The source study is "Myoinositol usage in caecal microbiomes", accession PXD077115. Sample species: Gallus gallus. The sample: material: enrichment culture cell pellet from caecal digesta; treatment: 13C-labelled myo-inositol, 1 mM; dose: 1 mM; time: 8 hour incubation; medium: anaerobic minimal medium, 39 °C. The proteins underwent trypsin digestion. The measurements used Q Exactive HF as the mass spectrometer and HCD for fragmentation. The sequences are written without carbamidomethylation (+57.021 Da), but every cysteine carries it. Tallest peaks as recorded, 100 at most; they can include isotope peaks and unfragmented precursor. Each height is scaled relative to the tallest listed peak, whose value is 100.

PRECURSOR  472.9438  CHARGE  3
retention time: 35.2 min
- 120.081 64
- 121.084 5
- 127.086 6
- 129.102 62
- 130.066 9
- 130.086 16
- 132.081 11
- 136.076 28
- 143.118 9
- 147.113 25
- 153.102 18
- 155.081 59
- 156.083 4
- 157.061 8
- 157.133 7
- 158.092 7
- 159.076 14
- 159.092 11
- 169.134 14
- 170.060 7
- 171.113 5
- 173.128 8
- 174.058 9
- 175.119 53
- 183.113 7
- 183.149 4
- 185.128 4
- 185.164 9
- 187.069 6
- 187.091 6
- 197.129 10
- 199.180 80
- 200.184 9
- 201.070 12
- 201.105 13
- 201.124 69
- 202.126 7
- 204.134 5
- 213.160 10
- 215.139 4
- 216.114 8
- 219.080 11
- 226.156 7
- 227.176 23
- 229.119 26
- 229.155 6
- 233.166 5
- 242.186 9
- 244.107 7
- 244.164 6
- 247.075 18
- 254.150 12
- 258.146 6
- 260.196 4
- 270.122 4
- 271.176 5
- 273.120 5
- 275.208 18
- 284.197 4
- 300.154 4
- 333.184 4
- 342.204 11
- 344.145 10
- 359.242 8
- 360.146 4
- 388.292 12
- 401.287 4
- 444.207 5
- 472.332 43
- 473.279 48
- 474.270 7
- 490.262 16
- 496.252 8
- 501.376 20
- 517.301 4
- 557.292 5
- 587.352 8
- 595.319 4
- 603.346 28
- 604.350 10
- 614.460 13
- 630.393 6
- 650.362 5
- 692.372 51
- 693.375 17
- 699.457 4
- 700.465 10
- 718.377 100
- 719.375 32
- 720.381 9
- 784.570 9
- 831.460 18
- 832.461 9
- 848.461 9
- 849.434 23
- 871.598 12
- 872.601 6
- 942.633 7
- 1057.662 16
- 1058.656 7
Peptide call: MDIDASGLILLKK
Conf.: high
Elemental formula: C63H113N15O19S; Calculated monoisotopic mass: 1415.8058 Da; Precursor mass error: +2.7 ppm; Explained intensity: 17%; Source protein: Cadherin domain-containing protein (LOC421195, A0A8V0Z9A4); Measured neutral mass: 1415.810 Da
Ions assigned: 129.10 y1-18; 130.09 y1-17; 147.11 y1; 219.08 a2; 247.08 b2; 275.21 y2; 388.29 y3; 501.38 y4; 614.46 y5; 784.57 y7; 871.60 y8; 872.60 y8 isotope; 942.63 y9; 1057.66 y10; 1058.66 y10 isotope